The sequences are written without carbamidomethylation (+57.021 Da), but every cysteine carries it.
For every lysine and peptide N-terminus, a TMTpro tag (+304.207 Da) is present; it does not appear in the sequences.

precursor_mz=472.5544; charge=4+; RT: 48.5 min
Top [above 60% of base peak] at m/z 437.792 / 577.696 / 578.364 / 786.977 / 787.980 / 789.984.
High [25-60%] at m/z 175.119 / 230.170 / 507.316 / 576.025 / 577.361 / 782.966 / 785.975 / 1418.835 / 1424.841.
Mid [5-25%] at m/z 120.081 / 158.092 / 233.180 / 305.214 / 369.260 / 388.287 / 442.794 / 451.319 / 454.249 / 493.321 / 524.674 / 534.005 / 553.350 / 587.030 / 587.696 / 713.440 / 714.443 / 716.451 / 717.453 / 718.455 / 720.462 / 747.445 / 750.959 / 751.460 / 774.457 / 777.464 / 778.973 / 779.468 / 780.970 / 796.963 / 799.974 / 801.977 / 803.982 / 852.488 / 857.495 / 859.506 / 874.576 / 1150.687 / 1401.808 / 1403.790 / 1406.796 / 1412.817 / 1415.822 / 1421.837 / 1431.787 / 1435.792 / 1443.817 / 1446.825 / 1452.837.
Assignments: 437.792 is y5++, 175.119 is y1, 507.316 is b3++, 874.576 is y5, 305.214 is cleaved tag, 534.005 is b6+++, 120.081 is immonium F, 1150.687 is y7, 369.260 is b1++, 442.794 is b2++, 158.092 is y1-NH3
Call: KFEPGKLR (98%)
Mods: only the fixed ones
Chemical formula: C69[13C]21H150N16[15N]6O20
Calculated monoisotopic mass: 1886.1923 Da
Matched intensity: 20%
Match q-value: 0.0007
Species: Homo sapiens
Neutral mass: 1886.188 Da

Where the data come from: Organism of origin: Homo sapiens. The protease here was trypsin. Acquisition details: instrument Orbitrap Exploris 480, fragmentation HCD.